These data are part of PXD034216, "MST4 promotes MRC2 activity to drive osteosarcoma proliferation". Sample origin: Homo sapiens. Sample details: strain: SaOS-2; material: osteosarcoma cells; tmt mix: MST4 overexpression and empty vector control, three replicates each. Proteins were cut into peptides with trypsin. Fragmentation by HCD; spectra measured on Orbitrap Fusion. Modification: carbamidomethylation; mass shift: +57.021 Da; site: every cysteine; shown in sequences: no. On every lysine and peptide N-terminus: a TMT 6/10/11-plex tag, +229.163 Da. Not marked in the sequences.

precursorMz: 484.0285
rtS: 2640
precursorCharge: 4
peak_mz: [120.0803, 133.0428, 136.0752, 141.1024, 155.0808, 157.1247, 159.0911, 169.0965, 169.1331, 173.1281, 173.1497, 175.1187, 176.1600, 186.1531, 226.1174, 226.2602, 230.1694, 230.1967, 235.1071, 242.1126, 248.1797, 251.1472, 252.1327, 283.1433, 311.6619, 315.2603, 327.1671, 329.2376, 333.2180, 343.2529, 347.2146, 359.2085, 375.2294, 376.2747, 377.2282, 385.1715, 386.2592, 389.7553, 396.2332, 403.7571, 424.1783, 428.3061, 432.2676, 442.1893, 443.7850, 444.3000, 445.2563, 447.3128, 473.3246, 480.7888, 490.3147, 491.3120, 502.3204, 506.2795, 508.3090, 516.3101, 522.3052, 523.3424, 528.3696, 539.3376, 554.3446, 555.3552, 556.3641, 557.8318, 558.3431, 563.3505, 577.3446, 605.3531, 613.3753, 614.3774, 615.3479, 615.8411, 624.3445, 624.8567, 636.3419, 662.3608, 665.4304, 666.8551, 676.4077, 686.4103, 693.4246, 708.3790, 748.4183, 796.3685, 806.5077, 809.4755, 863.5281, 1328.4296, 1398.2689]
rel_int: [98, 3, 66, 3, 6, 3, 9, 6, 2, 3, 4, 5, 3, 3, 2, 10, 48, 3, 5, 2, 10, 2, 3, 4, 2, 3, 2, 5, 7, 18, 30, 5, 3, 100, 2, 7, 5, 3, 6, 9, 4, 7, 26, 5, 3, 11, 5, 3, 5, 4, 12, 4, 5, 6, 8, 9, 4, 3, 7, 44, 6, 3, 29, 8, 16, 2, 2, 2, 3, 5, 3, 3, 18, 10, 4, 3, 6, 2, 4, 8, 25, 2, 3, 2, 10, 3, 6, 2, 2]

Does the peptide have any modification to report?
The answer is no.

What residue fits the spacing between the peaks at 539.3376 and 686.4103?
The peaks are 147.0727 apart, matching phenylalanine (F) with residue mass 147.0684.

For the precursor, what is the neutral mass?
Neutral mass = 4 × (m/z − 1.00728) = 1932.085 Da.

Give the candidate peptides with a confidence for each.
VVQHLGPATDFYK (prob. 99%)

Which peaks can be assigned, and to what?
* 120.0803 = imm(F)
* 136.0752 = imm(Y)
* 141.1024 = int(PA-28)
* 155.0808 = int(GP)
* 169.0965 = int(PA)
* 226.1174 = int(GPA)
* 230.1694 = tag ion
* 251.1472 = int(HL)
* 327.1671 = int(GPAT)
* 329.2376 = b1
* 347.2146 = b4(2+)
* 376.2747 = y1
* 385.1715 = int(PATD)
* 403.7571 = b5(2+)
* 428.3061 = b2
* 432.2676 = b6(2+)
* 480.7888 = b7(2+)
* 516.3101 = b8(2+)
* 528.3696 = a3
* 539.3376 = y2
* 556.3641 = b3
* 557.8318 = b9-18(2+)
* 615.3479 = b10-18(2+)
* 615.8411 = b10-17(2+)
* 624.3445 = b10(2+)
* 665.4304 = a4
* 686.4103 = y3
* 693.4246 = b4
* 806.5077 = b5
* 863.5281 = b6

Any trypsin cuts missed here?
No missed sites.

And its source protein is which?
Protein transport protein Sec24B (SEC24B, O95487), residues 837 to 849.

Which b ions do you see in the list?
b1, b2, b3, b4, b5, b6, b7, b8 and b10.